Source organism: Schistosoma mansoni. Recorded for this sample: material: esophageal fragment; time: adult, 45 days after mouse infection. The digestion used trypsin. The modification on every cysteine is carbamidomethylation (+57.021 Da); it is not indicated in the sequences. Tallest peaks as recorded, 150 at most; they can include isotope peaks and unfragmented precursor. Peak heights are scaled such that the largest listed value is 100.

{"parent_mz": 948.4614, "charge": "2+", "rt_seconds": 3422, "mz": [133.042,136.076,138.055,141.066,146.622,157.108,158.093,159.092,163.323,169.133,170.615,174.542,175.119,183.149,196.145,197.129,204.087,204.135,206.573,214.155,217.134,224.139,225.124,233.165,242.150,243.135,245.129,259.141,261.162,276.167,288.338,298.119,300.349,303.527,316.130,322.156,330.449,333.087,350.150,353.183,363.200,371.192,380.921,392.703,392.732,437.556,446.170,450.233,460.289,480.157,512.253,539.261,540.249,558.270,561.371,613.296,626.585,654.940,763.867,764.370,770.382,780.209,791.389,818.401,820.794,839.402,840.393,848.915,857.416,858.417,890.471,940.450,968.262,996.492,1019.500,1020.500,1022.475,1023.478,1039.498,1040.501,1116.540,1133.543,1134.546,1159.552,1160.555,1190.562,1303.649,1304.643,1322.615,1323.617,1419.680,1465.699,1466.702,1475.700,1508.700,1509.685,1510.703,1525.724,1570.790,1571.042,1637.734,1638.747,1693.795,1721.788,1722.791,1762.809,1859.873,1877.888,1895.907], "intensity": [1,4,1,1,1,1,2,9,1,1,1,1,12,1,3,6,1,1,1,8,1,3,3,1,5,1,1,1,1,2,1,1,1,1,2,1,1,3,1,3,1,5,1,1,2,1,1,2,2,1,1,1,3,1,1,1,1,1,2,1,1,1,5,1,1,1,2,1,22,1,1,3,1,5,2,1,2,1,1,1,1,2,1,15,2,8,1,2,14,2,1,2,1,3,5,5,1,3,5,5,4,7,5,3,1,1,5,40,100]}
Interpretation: QLEWYYRPFYSSTR (confidence 0.99)
Precursor error: +4.2 ppm
Bond coverage: 8 of 13
Measured neutral mass: 1894.908 Da
Stretches of unproven order: Q1-L2, W4-R7, P8-F9
Ion assignments: 136.076 (imm(Y)) | 157.108 (y1-H2O) | 158.093 (y1-NH3) | 159.092 (imm(W)) | 175.119 (y1) | 214.155 (a2) | 224.139 (b2-H2O) | 225.124 (b2-NH3) | 242.150 (b2) | 259.141 (y2-NH3) | 276.167 (y2) | 353.183 (b3-H2O) | 363.200 (y3) | 371.192 (b3) | 450.233 (y4) | 539.261 (b4-H2O) | 540.249 (b4-NH3) | 613.296 (y5) | 839.402 (y7-H2O) | 840.393 (y7-NH3) | 857.416 (y7) | 858.417 (y7 13C) | 996.492 (y8-NH3) | 1022.475 (b7-NH3) | 1023.478 (b7-NH3 13C) | 1039.498 (b7) | 1040.501 (b7 13C) | 1159.552 (y9-NH3) | 1160.555 (y9-NH3 13C) | 1322.615 (y10-NH3) | 1323.617 (y10-NH3 13C) | 1508.700 (y11-NH3) | 1525.724 (y11) | 1637.734 (y12-NH3) | 1638.747 (y12-NH3 13C) | 1693.795 (a13) | 1721.788 (b13) | 1722.791 (b13 13C) | 1895.907 (prec)